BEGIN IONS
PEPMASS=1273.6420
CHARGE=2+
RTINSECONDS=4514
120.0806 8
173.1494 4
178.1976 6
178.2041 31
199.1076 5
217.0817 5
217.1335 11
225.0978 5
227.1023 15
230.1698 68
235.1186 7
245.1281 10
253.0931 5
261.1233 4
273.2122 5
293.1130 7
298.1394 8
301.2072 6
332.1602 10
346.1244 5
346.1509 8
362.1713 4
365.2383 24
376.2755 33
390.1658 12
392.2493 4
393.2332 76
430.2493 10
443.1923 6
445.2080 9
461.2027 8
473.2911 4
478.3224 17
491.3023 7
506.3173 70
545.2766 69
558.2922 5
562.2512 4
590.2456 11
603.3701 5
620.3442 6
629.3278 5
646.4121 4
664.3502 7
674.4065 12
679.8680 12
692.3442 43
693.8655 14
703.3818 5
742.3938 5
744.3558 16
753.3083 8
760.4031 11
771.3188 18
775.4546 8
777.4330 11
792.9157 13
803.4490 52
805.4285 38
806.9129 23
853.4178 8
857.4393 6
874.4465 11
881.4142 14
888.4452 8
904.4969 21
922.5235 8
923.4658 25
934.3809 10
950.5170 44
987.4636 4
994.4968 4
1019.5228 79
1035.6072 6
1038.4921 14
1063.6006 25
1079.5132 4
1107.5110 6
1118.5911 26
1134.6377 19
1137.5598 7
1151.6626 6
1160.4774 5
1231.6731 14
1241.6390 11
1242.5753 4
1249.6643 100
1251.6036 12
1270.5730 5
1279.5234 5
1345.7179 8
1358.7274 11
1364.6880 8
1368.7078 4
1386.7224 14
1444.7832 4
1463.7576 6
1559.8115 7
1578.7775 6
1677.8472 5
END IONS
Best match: [+229.1629]-AEDFIVDVINVDYGM[+15.9949]EDK[+229.1629] (99%)
Error: +1.2 ppm; Matched intensity: 39%; Cleavages seen: 15 of 17; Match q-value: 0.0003; Protein: Deoxynucleoside triphosphate triphosphohydrolase SAMHD1 (Samhd1, Q60710); Residues: 537-554; Measured neutral mass: 2545.269 Da
Assigned peaks: 120.0806 -> imm F; 230.1698 -> cleaved tag; 273.2122 -> a1; 301.2072 -> b1; 376.2755 -> y1; 430.2493 -> b2; 473.2911 -> y2-H2O; 491.3023 -> y2; 545.2766 -> b3; 620.3442 -> y3; 664.3502 -> a4; 692.3442 -> b4; 703.3818 -> y4-CH4SO; 760.4031 -> y5-CH4SO; 777.4330 -> a5; 805.4285 -> b5; 904.4969 -> b6; 923.4658 -> y6-CH4SO; 987.4636 -> y6; 1019.5228 -> b7; 1038.4921 -> y7-CH4SO; 1118.5911 -> b8; 1137.5598 -> y8-CH4SO; 1231.6731 -> b9; 1241.6390 -> parent-CH4SO++; 1251.6036 -> y9-CH4SO; 1345.7179 -> b10; 1364.6880 -> y10-CH4SO; 1444.7832 -> b11; 1463.7576 -> y11-CH4SO; 1559.8115 -> b12; 1578.7775 -> y12-CH4SO; 1677.8472 -> y13-CH4SO
Looks chimeric with: [+229.1629]-YLPAEFLADHPEYPFSEEY, charge 2, m/z 1273.60; its peaks: 506.3173 -> b2; 603.3701 -> b3; 674.4065 -> b4; 771.3188 -> y6; 803.4490 -> b5; 934.3809 -> y7; 950.5170 -> b6; 1063.6006 -> b7; 1134.6377 -> b8; 1160.4774 -> y9; 1249.6643 -> b9; 1386.7224 -> b10

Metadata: The sample under study is from Mus musculus. Sample details: run type: fraction series; material: liver; genotype: Hlcs floxed; time: 24 h fasted; tmt mix: eGFP-injected control and iCre-injected Hlcs liver knockout; fraction: 14. enzyme=trypsin. Instrument and fragmentation method: Orbitrap Fusion Lumos, HCD.